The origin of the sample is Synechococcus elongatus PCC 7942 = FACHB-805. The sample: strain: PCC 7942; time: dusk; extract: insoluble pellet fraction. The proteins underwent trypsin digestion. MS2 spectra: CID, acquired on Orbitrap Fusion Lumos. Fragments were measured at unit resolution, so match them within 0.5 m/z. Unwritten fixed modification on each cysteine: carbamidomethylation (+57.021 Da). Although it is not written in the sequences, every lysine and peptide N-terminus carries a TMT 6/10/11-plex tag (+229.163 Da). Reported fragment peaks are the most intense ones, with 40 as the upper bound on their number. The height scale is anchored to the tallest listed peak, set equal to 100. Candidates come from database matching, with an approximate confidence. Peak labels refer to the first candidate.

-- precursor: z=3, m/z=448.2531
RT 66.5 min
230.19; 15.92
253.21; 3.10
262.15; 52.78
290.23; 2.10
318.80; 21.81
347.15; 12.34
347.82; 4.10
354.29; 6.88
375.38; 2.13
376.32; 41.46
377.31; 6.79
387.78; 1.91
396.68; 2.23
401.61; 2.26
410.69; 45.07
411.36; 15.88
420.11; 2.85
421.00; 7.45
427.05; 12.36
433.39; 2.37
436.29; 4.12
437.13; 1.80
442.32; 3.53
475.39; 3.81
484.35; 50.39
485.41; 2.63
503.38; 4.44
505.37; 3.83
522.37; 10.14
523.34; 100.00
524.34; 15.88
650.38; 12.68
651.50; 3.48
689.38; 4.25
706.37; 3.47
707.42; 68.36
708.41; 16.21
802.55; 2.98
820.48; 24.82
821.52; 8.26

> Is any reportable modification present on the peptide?
Yes, record oxidation on M7.

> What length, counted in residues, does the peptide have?
It contains 8 residues.

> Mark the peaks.
y1	376.32
y2	523.34
y2^2	262.15
y3^2	318.80
y4^2	347.15
y5^2	421.00
b3	503.38
b4	650.38
b5	707.42
b5^2	354.29
b6	820.48
b6^2	410.69
b7^2	484.35
y2-H2O	505.37
b5-H2O	689.38
b6-H2O	802.55
y1 13C	377.31
y2 13C	524.34
b4 13C	651.50
b5 13C	708.41
b6 13C	821.52

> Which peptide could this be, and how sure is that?
ASDFGLM(+15.99)K
Estimated probability: 99%

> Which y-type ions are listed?
y1, y2, y3, y4 and y5.

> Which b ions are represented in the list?
b3, b4, b5, b6 and b7.

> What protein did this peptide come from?
Glucose-1-phosphate adenylyltransferase (glgC, Q31QN4), residues 159 to 166.

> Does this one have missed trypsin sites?
No, none.